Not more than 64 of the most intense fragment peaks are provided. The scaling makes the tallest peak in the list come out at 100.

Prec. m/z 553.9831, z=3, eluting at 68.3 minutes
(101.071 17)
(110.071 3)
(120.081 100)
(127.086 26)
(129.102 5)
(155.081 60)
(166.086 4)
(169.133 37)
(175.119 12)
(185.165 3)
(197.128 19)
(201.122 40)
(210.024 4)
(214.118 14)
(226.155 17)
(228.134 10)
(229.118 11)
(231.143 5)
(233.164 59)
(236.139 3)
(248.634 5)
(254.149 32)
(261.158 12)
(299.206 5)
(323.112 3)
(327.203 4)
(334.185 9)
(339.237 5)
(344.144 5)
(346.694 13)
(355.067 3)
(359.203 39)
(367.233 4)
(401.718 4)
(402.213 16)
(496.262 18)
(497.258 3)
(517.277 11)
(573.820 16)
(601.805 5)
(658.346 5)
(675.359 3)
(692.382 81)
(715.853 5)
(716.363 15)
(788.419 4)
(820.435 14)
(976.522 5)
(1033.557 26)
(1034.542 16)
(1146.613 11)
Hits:
#1 FLGPVLGGVQPVHPSR | 0.99
PTMs: none; Precursor error: +1.1 ppm; Explained intensity: 79%; Bonds covered: 9 of 15; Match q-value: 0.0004; Neutral mass: 1658.927 Da; Order not shown by the fragments: F1-L2, G3-V5, G8-V9, P11-V12, P14-S15
Interpreted peaks: y1 175.119; y3 359.203; y4 496.262; y4 2+ 248.634; y6 692.382; y6 2+ 346.694; y7 820.435; y9 976.522; y10 1033.557; y10 2+ 517.277; y11 2+ 573.820; b2 261.158; y6-NH3 675.359; y7-H2O 2+ 401.718; y7-NH3 2+ 402.213; a2 233.164; internal-GP-CO 127.086; internal-GP 155.081; internal-PV-CO 169.133; internal-PV 197.128; internal-GGV 214.118; internal-VQ 228.134; internal-GPV 254.149; internal-VLGG 327.203; internal-PVH 334.185; internal-LGPV 367.233; Q immonium 101.071; H immonium 110.071; F immonium 120.081

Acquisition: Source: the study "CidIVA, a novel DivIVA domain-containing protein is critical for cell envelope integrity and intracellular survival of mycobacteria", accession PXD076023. Experimental condition: organism: Mycobacterium smegmatis; material: cell lysate immunoprecipitate; treatment: anti-FLAG pull-down; time: 12 h growth. Digestion was done with trypsin. Mass spectrometer: orbitrap. Fragmentation method: HCD.